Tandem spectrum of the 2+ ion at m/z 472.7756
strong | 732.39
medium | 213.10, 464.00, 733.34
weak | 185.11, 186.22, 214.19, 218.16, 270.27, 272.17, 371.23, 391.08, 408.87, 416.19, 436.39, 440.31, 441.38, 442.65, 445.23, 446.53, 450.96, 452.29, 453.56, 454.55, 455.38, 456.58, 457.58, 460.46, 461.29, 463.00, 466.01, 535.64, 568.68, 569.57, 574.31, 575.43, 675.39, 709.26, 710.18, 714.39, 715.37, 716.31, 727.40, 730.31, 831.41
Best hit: IVGTLNEAK
Reliability: very strong, 99%
Other candidates: n/a
Modified residues: none; Chemical formula: C41H73N11O14; Theoretical neutral mass: 943.5338 Da; Share of listed intensity explained: 83%; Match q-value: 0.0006; Precursor neutral mass: 943.537 Da; Order not fixed by the main ion series: N6-E7, A8-K9
Fragment annotation:
185.11: a2
213.10: b2
218.16: y2
371.23: b4
416.19: y8++
461.29: y4
464.00: parent-H2O++
574.31: y5
575.43: y5 13C
675.39: y6
714.39: y7-H2O
732.39: y7
733.34: y7 13C
831.41: y8

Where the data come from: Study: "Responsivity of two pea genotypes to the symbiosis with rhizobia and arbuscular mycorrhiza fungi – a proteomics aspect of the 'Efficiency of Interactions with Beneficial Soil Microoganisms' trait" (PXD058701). The sample was sourced from Lathyrus oleraceus. The sample: strain: k-3358 (low responsive); material: root; treatment: Rhizobium leguminosarum bv. viciae RCAM 1026 + arbuscular mycorrhizal fungi; time: 4 weeks growth; medium: non-sterile soil. Proteins were proteolysed with trypsin. Spectra from LTQ Orbitrap, fragmentation method CID. The fragment scans are low resolution (about ±0.5 m/z).